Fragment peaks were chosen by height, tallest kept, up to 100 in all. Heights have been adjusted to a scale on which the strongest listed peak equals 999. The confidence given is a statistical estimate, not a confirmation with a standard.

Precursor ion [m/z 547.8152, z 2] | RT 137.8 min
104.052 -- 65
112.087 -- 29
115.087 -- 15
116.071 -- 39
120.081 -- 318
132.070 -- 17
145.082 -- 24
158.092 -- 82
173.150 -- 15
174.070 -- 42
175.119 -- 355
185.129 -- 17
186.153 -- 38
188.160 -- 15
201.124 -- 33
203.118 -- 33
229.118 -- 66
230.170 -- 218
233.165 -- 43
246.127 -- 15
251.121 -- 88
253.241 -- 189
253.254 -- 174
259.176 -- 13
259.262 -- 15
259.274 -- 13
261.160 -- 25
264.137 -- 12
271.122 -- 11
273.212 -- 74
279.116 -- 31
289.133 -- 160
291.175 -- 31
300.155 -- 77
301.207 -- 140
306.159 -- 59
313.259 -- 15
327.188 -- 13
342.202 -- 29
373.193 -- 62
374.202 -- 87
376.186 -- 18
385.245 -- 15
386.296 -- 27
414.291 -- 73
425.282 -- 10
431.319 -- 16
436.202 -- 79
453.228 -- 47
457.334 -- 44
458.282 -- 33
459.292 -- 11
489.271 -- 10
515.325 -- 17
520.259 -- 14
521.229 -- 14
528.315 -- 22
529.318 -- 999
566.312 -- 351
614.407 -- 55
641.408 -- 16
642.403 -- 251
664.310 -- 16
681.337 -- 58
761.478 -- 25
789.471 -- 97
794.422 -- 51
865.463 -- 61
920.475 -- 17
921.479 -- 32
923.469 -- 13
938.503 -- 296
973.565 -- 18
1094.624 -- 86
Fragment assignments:
imm(M) 104.052
imm(R-NH3) 112.087
imm(F) 120.081
y1-NH3 158.092
y1 175.119
internal LN(+0.98)-CO 201.124
internal LN(+0.98) 229.118
intact tag 230.170
internal IF-CO 233.165
internal FM-CO 251.121
internal IF 261.160
a1 273.212
internal FM 279.116
y2-NH3 289.133
b1 301.207
y2 306.159
internal LN(+0.98)I 342.202
internal N(+0.98)IF 376.186
a2 386.296
b2 414.291
y3-NH3 436.202
y3 453.228
internal LN(+0.98)IF 489.271
b3 529.318
y4 566.312
a4 614.407
b4 642.403
y5-NH3 664.310
y5 681.337
a5 761.478
b5 789.471
y6 794.422
prec 1094.624
Suggested sequence: (+229.16)-ALN(+0.98)IFMR - 0.99
Modified residues: a TMT 6/10/11-plex tag on the N-terminus and deamidation on N3; Precursor error: +0.1 ppm; Explained intensity: 71%; Cleavages seen: 6 of 6; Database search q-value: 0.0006; From protein: Uncharacterized protein (MGAL_10B083541, A0A8B6H0J3); Protein positions: 480-486; Observed mass: 1093.616 Da; Order taken from the database: none

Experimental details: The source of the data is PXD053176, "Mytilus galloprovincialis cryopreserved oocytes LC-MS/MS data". The sample analysed here came from Mytilus galloprovincialis. Experimental condition: material: oocytes; multiplexed conditions: seawater control, DMSO 1.5 M, ethylene glycol 1.5 M, each cryoprotectant with flash freezing or monitored slow freezing; fraction: 6. Protease used: trypsin. The mass spectrometer was LTQ Orbitrap Elite.